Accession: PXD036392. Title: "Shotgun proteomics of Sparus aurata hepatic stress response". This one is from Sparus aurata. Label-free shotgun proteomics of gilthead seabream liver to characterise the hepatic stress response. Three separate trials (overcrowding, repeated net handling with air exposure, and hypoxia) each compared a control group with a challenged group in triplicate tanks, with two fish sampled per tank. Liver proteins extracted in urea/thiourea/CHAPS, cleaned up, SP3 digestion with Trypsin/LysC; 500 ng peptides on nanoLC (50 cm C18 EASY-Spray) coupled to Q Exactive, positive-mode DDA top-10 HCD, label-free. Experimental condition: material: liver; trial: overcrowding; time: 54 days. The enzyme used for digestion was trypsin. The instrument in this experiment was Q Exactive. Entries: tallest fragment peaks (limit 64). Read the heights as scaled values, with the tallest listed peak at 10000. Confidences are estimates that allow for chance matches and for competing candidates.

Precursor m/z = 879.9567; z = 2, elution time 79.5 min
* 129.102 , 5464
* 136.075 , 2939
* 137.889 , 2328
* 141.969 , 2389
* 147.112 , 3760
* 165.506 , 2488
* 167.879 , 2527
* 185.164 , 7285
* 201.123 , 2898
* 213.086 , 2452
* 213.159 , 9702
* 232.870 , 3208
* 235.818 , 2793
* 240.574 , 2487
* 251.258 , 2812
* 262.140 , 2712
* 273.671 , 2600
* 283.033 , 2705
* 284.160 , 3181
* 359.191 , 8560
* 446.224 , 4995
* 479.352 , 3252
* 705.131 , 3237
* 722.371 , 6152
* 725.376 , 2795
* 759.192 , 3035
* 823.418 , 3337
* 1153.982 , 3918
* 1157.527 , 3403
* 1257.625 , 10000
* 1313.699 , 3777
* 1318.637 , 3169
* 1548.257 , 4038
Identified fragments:
147.112,y(1) +K
262.140,y(2) +D
359.191,y(3) +P
446.224,y(4) +S
722.371,y(6) +IY
1257.625,y(11)
823.418,y(15)^2+
201.123,b(2) +IS
1313.699,b(12)
129.102,y(1)-H2O
136.075,Y immonium
Candidates:
1. ISLTSPHAMVIYSPDK (confident)
PTMs: none
Elemental formula: C79H127N19O24S
Calculated monoisotopic mass: 1757.9022 Da
Intensity explained: 42%
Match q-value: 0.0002
Source protein: Soluble scavenger receptor cysteine-rich domain-containing protein SSC5D (LOC115573554, A0A671VY82)
Stretches of unproven order: L3-S5, P6-V10, I11-Y12